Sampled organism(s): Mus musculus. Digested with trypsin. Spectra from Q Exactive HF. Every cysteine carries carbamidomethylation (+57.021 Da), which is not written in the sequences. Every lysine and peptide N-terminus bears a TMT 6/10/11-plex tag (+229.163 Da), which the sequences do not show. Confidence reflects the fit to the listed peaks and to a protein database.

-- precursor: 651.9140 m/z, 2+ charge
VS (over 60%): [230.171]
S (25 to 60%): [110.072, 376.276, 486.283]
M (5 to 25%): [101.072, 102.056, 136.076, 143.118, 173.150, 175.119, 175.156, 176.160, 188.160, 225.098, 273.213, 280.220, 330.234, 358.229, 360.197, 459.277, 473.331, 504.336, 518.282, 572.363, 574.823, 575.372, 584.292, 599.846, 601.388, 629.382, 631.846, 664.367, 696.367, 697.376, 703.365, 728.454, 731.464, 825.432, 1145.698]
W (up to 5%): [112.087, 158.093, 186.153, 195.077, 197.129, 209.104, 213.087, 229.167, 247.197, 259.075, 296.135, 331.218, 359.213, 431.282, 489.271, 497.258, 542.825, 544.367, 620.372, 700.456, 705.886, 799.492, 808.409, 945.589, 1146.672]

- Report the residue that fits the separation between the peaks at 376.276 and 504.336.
  Spacing 128.060 -> glutamine (Q), residue mass 128.059.

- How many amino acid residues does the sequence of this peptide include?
  It has 8 residues.

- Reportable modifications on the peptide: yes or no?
  No, none to report.

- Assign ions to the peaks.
  376.276 y1 +K, 504.336 y2 +Q, 575.372 y3 +A, 731.464 y5 +GV, 945.589 y7 +TL, 358.229 b1 +Q, 459.277 b2 +T, 572.363 b3 +L, 629.382 b4 +G, 728.454 b5 +V, 799.492 b6 +A, 330.234 a1, 431.282 a2, 544.367 a3, 601.388 a4, 700.456 a5, 101.072 immonium Q, 230.171 intact tag

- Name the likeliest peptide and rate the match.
  - QTLGVAQK: almost certain, 99%
Further peaks fit a co-eluting peptide: KM(ox)EGDLNEM(ox)EIQLSHANR, charge 4, m/z 652.09; its peaks: 175.119 y1, 360.197 y3, 497.258 y4, 584.292 y5, 697.376 y6, 825.432 y7